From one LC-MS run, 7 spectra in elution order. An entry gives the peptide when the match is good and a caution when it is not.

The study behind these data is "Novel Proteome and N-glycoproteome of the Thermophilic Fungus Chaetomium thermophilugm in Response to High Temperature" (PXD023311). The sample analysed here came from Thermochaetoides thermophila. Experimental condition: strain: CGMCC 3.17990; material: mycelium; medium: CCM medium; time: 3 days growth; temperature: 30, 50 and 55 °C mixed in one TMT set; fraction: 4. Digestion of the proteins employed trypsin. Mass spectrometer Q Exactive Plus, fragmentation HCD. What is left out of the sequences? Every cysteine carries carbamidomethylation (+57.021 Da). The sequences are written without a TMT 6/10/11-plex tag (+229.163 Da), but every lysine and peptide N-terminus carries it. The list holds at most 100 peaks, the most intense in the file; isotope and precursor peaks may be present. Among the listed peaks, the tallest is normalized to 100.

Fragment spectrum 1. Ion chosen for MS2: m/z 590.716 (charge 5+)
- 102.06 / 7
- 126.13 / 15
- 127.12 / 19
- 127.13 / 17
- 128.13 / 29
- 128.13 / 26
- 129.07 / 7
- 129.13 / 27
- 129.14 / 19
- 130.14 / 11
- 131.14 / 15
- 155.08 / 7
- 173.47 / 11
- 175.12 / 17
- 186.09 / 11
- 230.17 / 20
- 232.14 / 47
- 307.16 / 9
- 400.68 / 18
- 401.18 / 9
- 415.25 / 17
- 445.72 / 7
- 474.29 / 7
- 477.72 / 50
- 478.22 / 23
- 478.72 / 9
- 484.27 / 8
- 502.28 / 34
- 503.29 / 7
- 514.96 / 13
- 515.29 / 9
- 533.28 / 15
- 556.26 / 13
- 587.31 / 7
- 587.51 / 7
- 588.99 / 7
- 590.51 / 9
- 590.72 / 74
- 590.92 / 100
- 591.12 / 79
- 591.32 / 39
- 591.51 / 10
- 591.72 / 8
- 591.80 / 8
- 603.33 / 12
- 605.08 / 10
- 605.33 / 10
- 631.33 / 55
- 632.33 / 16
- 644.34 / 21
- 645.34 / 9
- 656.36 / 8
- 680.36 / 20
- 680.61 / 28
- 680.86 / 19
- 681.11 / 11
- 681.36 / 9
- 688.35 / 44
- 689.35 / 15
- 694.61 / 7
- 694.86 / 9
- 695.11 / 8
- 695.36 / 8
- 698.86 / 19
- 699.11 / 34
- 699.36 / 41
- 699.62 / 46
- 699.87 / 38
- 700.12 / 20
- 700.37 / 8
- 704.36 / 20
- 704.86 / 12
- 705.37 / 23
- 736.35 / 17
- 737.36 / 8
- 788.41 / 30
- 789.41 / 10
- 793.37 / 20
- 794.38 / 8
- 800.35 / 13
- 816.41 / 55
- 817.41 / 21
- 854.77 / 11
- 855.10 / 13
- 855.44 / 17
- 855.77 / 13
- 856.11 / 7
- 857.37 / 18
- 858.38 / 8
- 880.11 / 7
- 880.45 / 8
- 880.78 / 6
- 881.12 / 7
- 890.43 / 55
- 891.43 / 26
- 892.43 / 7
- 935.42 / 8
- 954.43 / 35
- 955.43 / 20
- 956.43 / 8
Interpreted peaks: y1 = 175.12, y2 = 232.14, y6 = 644.34, y12+++ = 514.96, b3 = 533.28, b7 = 935.42, b9++ = 704.36, b10+++ = 588.99, parent-NH3^5 = 587.31, parent^5 = 590.72, imm(E) = 102.06, tag ion = 230.17, reporter = 126.13, reporter = 127.12, reporter = 127.13, reporter = 128.13, reporter = 128.13, reporter = 129.13, reporter = 129.14, reporter = 130.14, reporter = 131.14, y12+++ iso1 = 515.29, parent-NH3^5 iso1 = 587.51, parent^5 iso1 = 590.92, parent^5 iso2 = 591.12, parent^5 iso3 = 591.32, y6 iso1 = 645.34, b9++ iso1 = 704.86
ID: TSDTEGDKDKPSSNRPSLDGR 0.99

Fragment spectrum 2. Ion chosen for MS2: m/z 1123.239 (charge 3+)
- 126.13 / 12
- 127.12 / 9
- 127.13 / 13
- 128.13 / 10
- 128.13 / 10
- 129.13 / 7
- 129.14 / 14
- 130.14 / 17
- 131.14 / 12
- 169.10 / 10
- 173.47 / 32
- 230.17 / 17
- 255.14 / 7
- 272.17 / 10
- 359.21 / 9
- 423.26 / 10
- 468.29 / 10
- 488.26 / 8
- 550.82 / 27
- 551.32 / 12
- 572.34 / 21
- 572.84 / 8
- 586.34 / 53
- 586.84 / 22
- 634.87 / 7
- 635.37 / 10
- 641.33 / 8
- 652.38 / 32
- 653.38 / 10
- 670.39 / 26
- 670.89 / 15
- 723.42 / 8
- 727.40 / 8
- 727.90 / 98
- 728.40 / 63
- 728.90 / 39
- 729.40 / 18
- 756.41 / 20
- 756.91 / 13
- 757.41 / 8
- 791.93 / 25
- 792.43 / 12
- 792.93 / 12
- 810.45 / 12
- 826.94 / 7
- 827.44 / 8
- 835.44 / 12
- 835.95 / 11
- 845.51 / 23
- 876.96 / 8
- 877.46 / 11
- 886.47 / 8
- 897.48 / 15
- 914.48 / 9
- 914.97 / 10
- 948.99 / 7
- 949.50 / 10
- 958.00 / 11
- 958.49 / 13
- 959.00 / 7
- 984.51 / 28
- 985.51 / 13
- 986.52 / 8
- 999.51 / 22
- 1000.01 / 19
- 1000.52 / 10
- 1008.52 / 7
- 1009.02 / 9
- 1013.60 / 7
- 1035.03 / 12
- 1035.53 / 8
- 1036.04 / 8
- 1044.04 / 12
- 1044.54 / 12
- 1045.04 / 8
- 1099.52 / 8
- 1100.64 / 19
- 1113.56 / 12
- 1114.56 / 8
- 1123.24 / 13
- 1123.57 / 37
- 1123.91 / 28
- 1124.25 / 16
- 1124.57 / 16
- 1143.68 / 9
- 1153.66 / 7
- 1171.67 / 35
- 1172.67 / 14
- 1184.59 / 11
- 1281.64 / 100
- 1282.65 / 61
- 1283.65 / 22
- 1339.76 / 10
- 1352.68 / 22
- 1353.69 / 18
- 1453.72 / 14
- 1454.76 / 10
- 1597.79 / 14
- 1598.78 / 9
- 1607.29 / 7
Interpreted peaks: none
ID: unassigned

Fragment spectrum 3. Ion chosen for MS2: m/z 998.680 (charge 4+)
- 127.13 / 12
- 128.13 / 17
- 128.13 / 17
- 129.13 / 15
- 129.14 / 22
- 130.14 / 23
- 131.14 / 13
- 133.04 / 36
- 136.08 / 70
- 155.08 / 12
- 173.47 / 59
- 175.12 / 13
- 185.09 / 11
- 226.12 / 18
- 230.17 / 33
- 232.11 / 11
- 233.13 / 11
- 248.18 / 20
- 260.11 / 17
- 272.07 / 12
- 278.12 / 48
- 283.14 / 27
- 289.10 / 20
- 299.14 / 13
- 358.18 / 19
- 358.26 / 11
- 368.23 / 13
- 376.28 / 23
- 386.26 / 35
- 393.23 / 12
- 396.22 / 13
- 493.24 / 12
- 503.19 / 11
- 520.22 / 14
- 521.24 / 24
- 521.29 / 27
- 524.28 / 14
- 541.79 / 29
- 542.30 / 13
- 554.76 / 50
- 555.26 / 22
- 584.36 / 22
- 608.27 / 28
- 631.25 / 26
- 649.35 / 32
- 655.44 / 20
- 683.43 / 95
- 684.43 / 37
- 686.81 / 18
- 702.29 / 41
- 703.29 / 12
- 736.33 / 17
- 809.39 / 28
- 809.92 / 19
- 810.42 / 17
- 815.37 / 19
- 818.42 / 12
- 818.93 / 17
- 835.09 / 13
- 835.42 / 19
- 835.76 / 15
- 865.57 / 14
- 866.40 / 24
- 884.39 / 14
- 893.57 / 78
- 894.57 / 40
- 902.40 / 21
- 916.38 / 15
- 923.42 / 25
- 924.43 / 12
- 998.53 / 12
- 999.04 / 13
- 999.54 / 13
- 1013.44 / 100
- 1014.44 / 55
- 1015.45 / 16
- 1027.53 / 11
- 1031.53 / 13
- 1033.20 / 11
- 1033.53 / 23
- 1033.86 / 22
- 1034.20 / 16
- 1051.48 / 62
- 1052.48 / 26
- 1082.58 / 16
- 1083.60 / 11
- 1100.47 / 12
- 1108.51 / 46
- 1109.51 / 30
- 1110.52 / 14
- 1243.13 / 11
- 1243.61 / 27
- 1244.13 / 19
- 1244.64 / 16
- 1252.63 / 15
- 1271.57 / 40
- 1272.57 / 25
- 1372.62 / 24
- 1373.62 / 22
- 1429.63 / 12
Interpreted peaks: y2 = 278.12, y7 = 916.38, y8 = 1013.44, y9 = 1100.47, b1 = 393.23, b2 = 521.29, b3 = 649.35, b4 = 809.39, b5 = 866.40, b6 = 923.42, b7 = 1051.48, b8 = 1108.51, b9 = 1271.57, b10 = 1372.62, b11 = 1429.63, y2-H2O = 260.11, int. PPY = 358.18, int. PGSTC = 503.19, int. PPYY = 521.24, int. PPYYS = 608.27, int. PGSTCQ = 631.25, int. PPYYSQ = 736.33, imm(C(cam)) = 133.04, imm(Y) = 136.08, tag ion = 230.17, reporter = 127.13, reporter = 128.13, reporter = 128.13, reporter = 129.13, reporter = 129.14, reporter = 130.14, reporter = 131.14, b6 iso1 = 924.43, y8 iso1 = 1014.44, y8 iso2 = 1015.45, b7 iso1 = 1052.48, b8 iso1 = 1109.51, b9 iso1 = 1272.57, b10 iso1 = 1373.62
ID: YQQCGGQGYTGCTQCVPGSTCQAISPPYYSQCV 0.90

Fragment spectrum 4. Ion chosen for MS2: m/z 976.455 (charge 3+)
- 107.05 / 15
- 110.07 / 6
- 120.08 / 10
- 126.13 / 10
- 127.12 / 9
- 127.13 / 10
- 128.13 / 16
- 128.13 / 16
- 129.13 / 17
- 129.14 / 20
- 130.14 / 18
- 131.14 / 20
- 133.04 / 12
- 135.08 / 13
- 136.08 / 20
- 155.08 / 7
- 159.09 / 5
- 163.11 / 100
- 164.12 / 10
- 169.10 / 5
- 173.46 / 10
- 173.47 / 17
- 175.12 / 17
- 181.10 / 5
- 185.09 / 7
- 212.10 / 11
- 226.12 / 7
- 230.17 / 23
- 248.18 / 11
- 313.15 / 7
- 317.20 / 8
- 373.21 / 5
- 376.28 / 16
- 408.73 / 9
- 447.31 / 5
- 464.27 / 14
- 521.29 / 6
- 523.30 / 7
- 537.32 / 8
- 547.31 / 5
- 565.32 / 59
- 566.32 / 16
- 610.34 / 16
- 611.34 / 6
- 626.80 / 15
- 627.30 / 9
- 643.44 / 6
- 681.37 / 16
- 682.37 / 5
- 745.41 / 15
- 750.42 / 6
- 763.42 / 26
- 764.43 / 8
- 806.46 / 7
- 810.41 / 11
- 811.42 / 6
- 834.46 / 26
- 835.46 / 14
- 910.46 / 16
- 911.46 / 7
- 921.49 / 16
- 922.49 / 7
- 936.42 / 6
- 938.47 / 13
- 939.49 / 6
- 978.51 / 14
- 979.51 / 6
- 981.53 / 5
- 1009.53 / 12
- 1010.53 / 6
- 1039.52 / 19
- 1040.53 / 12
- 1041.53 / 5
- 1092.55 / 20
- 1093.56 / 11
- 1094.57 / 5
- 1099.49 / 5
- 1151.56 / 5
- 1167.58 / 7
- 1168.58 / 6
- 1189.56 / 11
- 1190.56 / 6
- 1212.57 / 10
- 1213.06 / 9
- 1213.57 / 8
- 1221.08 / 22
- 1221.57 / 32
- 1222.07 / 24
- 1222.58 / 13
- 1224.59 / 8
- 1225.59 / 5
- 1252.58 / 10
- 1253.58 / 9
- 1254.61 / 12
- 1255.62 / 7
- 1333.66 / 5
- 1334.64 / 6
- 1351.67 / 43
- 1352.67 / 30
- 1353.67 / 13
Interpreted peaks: none
ID: not identified

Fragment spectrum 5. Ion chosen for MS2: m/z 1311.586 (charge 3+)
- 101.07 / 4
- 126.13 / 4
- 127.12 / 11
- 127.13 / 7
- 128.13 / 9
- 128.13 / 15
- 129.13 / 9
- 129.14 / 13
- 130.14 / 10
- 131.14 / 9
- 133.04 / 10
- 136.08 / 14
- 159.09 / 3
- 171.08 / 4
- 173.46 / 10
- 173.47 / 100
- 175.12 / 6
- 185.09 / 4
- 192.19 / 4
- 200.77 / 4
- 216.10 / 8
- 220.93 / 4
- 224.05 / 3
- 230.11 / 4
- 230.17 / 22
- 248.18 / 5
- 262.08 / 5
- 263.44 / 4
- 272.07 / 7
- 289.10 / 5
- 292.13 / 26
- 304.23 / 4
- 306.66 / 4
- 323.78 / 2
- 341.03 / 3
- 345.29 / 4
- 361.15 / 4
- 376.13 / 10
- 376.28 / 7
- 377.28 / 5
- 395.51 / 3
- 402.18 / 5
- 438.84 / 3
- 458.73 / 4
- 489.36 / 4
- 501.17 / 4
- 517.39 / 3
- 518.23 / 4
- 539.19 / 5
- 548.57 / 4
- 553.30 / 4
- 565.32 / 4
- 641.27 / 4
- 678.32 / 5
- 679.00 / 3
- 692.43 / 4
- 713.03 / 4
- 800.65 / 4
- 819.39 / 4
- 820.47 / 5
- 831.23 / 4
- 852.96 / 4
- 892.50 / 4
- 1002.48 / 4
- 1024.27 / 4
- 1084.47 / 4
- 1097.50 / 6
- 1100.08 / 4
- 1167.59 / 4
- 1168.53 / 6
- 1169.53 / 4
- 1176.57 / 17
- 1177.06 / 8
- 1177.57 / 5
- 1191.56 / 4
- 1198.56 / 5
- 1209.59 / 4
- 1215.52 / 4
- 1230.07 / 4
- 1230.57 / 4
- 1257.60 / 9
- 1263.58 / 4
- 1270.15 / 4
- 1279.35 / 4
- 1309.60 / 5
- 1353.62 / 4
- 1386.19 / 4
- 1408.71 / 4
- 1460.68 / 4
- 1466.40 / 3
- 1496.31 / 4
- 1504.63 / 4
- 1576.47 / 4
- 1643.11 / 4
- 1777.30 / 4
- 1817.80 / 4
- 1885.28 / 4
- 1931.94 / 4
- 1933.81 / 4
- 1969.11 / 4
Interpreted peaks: none
ID: unassigned

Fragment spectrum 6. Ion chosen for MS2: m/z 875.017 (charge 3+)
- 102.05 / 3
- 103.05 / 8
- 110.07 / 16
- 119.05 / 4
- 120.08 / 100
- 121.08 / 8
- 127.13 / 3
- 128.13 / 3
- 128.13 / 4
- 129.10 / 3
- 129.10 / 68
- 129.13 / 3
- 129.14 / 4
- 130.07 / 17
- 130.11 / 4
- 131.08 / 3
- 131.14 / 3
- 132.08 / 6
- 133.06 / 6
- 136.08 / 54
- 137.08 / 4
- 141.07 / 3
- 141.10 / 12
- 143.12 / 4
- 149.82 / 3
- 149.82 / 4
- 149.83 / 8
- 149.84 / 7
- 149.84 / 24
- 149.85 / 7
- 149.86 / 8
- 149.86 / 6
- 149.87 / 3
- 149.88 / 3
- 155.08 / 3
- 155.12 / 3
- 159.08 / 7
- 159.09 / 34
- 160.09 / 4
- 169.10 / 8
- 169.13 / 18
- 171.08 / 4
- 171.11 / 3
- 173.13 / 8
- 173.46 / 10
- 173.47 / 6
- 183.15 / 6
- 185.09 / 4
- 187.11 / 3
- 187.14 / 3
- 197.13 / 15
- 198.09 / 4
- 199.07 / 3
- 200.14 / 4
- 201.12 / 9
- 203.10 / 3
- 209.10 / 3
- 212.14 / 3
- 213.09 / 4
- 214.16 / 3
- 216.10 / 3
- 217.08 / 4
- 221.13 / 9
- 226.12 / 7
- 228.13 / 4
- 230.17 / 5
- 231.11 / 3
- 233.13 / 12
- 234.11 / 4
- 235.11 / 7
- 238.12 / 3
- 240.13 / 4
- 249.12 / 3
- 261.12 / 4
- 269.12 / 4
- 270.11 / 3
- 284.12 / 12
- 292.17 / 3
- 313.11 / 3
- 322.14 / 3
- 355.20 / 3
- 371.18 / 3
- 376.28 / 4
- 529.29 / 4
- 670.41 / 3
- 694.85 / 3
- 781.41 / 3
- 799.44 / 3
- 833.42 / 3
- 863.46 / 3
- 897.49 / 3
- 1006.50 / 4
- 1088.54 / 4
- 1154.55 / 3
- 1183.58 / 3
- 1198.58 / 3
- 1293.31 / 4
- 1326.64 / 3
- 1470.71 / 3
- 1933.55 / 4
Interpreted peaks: none
ID: unassigned

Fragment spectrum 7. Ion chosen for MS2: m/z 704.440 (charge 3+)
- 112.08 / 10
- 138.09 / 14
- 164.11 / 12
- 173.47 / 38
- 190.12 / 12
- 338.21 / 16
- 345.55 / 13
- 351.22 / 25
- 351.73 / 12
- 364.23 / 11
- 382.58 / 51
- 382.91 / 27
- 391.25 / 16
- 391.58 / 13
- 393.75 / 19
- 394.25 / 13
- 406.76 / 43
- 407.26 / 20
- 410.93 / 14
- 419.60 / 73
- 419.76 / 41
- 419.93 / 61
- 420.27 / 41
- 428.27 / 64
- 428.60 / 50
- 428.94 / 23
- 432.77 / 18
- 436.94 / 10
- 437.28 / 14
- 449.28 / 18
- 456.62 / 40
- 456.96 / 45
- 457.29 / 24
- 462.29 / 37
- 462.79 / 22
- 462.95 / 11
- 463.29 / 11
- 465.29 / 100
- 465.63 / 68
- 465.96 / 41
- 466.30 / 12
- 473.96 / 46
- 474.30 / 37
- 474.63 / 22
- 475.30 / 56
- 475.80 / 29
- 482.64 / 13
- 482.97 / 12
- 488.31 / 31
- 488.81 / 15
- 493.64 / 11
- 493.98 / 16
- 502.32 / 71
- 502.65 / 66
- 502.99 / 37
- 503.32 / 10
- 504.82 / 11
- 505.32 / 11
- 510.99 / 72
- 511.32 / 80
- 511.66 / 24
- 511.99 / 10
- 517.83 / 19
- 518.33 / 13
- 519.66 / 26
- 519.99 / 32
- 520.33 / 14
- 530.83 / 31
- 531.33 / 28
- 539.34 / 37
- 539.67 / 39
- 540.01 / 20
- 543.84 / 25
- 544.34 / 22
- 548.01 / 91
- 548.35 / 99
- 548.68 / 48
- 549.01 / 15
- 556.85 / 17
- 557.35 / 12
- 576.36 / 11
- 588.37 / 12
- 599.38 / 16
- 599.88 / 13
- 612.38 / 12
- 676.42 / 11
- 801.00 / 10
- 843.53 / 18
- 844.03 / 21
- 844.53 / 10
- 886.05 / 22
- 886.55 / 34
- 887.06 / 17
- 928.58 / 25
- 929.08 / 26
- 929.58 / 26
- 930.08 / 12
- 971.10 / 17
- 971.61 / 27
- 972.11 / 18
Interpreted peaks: none
ID: unassigned